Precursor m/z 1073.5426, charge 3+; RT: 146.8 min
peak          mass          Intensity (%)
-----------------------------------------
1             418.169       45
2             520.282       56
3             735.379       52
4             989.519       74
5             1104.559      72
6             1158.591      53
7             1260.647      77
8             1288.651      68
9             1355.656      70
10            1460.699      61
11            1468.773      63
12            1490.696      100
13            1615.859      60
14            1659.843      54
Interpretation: SVIEDVINDVRDIFLDDGVDEQVLMELK
Confidence in the match: highly likely, 90%
Other candidates: none in contention
Mods: none
Elemental formula: C140H228N34O50S
Precursor error: -0.1 ppm
Matched intensity: 71%
Bonds covered: 9 of 27
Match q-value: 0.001
Stretches of unproven order: S1-V6, I7-D12, G18-V19, E21-L24, M25-K28
Annotated peaks:
y4	520.282
y8	989.519
y9	1104.559
y11	1260.647
y22^2	1288.651
b12	1355.656
b13	1468.773
y13	1490.696
b14	1615.859

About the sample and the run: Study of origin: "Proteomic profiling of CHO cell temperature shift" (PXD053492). The analysed material came from Cricetulus griseus. Conditions of this sample: strain: CHO-K1 (monoclonal antibody producing); material: cells; medium: SFM-II; treatment: 37 °C (no shift). The protein sample was treated with trypsin for digestion. Which instrument and fragmentation? Orbitrap Eclipse and HCD.